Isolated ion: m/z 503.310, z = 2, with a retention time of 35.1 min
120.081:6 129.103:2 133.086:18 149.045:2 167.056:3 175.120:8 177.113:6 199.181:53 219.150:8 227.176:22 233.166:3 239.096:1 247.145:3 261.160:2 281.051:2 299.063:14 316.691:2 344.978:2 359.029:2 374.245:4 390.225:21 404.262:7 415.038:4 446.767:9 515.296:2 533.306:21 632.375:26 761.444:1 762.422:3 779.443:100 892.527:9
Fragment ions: y1 175.120, y3 404.262, y4 533.306, y5 632.375, y5²⁺ 316.691, y6 779.443, y6²⁺ 390.225, y7 892.527, y7²⁺ 446.767, b2 227.176, b3 374.245, y4-H2O 515.296, y6-NH3 762.422, a2 199.181, internal FV-CO 219.150, internal IF-CO 233.166, internal FV 247.145, internal IF 261.160, imm. F 120.081
Best hit: IIFVETKR [0.99]
Formula: C47H80N12O12
Monoisotopic mass: 1004.6019 Da
Source protein: Probable ATP-dependent RNA helicase DDX17 (DDX17, Q92841)
Location: 422-429
Residues whose order the peaks leave open: T6-K7

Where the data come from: This one is from Homo sapiens. Acquired with HCD fragmentation.